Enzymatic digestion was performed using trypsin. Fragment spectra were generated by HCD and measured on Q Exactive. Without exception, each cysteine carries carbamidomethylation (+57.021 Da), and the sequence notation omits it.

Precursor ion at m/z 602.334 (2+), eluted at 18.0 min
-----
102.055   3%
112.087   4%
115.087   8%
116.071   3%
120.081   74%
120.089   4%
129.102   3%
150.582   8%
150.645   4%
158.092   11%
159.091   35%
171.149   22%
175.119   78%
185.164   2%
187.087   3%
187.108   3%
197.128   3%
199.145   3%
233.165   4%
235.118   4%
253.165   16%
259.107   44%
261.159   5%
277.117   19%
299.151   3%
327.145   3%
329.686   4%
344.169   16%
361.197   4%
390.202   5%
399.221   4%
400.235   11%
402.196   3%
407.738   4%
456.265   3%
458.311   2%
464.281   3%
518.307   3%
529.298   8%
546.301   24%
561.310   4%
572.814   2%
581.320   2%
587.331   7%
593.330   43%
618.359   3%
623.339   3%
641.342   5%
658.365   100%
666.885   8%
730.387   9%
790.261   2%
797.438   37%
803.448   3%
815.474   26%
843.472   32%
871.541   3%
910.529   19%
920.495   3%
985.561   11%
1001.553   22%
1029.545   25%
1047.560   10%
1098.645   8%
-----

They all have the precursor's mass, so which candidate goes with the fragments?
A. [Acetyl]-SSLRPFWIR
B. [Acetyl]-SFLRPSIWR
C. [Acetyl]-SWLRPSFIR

Option B. Matched b and y ions by option: 3 for A, 13 for B and 2 for C.

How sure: very high, 99%
Peak labels:
658.365,y5
175.119,y1
120.081,F immonium
259.107,b2-H2O
593.330,precursor-H2O^2
797.438,y6-NH3
159.091,W immonium
843.472,b7
815.474,a7
1029.545,b8
546.301,b4
1001.553,a8
910.529,y7-NH3
277.117,b2
344.169,y2-NH3
158.092,y1-NH3
730.387,b6
529.298,y8-NH3^2
390.202,b3
261.159,int FL
641.342,y5-NH3
233.165,int FL-CO
329.686,y5^2
399.221,y6-NH3^2
361.197,y2
112.087,R-NH3 immonium
407.738,y6^2
561.310,y4
464.281,y7^2
518.307,a4
102.055,a1